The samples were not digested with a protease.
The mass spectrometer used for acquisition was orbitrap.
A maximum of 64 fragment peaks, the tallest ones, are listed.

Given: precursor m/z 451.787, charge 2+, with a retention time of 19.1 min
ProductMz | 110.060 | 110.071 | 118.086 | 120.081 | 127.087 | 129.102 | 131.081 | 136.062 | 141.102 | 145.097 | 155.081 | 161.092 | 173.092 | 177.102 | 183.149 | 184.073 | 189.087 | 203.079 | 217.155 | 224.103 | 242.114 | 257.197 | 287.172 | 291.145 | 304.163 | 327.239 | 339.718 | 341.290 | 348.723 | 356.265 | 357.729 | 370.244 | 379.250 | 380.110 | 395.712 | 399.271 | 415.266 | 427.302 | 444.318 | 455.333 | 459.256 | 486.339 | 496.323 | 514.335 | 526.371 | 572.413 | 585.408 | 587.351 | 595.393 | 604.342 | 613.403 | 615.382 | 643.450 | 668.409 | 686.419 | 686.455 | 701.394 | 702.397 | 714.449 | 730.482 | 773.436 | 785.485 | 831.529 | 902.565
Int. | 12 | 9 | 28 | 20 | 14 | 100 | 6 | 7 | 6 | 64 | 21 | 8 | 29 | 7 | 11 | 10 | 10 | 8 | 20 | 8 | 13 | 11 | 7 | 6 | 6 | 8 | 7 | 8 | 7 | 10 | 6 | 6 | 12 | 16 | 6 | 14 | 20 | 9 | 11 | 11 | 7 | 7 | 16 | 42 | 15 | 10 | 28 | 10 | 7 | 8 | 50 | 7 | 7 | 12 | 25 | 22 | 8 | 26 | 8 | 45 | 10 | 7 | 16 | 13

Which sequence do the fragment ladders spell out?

Neutral mass 901.559 Da (precursor m/z 451.787, 2+).

The y series goes from the C-terminus, and its starting value is water plus a proton (19.018):
y1 118.086: +99.068 = V
y2 217.155: +99.069 = V
y4 444.318: +227.163 = a gap consistent with K + V
y5 572.413: +128.095 = K
y6 643.450: +71.037 = A
y7 730.482: +87.032 = S
y8 831.529: +101.047 = T
Gap between the last y ion and the whole peptide (MH+): 71.04 = A

In the b series, reading runs from the N-terminus and begins at a proton (1.007):
b2 173.092: +172.085 = a gap consistent with A + T
b? 459.256: +286.164 = a stretch of undetermined residues
b? 587.351: +128.095 = K
b? 686.419: +99.068 = V
b? 785.485: +99.066 = V
The gap from the last b ion to the whole peptide (MH+, less water) is 99.07, which corresponds to V

The matched peptide reads ATSAKKVVV and has a calculated mass of 901.560 Da.

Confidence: almost certain, 99%
Peak annotations: a2 145.097, y7 730.482, b2 173.092, y1 118.086, b7 686.419, b2-18 155.081, SAKK internal 415.266, y2 217.155, y8 831.529, prec 902.565, b3-18 242.114, b7-18 668.409, y4 444.318, KKVV internal 455.333, y5 572.413, b6 587.351, KKV internal 356.265, AKKV internal 427.302, KVV internal 327.239, SAK internal 287.172, y6 643.450, b8 785.485, b5 459.256